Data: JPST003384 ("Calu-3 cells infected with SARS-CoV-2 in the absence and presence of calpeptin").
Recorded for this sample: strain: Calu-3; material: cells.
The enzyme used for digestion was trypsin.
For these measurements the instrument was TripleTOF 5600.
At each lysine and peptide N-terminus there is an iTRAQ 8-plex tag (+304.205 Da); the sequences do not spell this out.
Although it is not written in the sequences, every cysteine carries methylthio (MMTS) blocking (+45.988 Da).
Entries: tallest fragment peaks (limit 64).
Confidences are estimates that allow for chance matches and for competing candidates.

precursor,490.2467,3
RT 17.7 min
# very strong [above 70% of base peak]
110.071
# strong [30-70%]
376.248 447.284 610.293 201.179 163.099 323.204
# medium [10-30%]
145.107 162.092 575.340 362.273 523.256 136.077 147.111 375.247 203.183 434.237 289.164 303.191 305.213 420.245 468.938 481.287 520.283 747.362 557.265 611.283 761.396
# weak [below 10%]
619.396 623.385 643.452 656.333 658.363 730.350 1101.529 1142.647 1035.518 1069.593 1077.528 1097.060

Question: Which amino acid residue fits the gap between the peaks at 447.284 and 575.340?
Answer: The gap amounts to 128.056; the matching residue is glutamine (Q) at residue mass 128.059.

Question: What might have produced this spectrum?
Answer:
#1 AAQM[Oxidation]HSGYQR (0.99)

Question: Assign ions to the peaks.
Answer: 523.256 y4, 610.293 y5, 747.362 y6, 376.248 b1, 447.284 b2, 575.340 b3, 110.071 H immonium, 136.077 Y immonium, 305.213 whole tag

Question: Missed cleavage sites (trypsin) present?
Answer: None were missed.

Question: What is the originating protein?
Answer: RNA-binding protein 14 (RBM14, Q96PK6), residues 658 to 667.

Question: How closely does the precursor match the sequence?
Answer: By calculation the m/z is 490.2471, which means an error of -0.9 ppm.